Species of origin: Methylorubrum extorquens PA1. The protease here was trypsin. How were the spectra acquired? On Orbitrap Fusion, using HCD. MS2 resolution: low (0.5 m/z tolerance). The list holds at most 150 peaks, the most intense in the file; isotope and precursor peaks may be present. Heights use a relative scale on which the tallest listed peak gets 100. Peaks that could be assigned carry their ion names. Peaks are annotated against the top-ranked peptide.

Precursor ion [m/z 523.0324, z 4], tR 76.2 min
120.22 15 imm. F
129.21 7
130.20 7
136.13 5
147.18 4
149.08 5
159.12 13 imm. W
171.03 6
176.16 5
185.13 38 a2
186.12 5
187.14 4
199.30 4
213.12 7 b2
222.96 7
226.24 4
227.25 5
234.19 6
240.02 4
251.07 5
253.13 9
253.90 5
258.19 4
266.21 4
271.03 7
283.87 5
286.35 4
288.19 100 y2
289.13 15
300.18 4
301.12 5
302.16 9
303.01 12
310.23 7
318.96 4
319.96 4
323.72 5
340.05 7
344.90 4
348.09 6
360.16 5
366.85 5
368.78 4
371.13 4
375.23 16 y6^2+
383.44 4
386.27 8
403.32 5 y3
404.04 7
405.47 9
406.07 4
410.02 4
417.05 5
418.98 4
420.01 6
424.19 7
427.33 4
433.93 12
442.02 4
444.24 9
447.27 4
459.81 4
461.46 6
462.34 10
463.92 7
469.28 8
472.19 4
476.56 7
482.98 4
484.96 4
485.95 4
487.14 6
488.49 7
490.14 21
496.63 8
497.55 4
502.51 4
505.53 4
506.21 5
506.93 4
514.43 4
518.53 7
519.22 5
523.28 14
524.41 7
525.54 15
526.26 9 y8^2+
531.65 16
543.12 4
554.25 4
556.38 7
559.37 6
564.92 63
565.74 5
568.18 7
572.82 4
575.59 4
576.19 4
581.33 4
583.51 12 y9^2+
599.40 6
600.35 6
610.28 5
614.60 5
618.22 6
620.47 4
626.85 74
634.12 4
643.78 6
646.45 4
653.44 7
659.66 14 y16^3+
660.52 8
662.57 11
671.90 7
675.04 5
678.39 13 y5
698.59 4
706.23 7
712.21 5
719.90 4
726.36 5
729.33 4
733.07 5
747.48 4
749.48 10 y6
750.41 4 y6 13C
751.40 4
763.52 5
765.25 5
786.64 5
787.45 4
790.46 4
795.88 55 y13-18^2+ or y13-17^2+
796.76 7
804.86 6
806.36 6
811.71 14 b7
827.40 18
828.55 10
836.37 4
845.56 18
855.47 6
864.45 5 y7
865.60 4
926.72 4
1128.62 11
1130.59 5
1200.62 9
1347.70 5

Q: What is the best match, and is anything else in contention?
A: LVLRAEEIDWDAFKDIR [99%]

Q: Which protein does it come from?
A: 4-hydroxy-3-methylbut-2-enyl diphosphate reductase (ispH, A0A1P8QTY5), residues 270 to 286.

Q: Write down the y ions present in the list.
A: y2, y3, y5, y6, y7, y8, y9 and y16.

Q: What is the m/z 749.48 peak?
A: Assignment for m/z 749.48: y6, i.e. the last 6 residues (AFKDIR), charge 1+.

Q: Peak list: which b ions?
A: b2 and b7.